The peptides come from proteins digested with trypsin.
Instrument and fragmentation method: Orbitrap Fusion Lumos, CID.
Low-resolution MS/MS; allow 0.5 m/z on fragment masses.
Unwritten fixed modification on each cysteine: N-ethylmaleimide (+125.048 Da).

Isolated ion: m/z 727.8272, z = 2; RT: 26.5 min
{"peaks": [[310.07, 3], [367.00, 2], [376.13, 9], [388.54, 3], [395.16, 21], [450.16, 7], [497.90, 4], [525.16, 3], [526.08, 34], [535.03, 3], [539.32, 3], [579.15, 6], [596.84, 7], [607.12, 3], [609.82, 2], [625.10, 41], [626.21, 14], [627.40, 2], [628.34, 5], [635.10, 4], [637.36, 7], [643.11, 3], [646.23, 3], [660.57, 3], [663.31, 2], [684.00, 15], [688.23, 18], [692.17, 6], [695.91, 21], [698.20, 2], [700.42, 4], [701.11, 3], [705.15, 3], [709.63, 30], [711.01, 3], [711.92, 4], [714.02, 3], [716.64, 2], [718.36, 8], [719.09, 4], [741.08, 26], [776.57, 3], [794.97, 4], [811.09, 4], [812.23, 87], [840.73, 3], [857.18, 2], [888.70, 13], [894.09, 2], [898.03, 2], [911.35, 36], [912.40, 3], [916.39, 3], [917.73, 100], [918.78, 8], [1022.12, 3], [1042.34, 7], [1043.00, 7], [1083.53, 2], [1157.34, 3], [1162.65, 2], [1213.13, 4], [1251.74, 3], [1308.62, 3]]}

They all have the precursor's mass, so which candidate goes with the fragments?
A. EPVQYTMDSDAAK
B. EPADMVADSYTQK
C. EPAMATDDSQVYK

The answer is EPADMVADSYTQK, option B. b and y ions matched in the spectrum: 3 for A, 14 for B and 7 for C.

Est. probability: 99%
What each peak is: 376.13 (y3), 539.32 (y4), 626.21 (y5), 741.08 (y6), 812.23 (y7), 911.35 (y8), 1042.34 (y9), 1157.34 (y10), 579.15 (y10 2+), 663.31 (y12 2+), 643.11 (b6), 916.39 (b9), 395.16 (b4-H2O), 526.08 (b5-H2O), 625.10 (b6-H2O), 627.40 (y5 M+1), 912.40 (y8 M+1)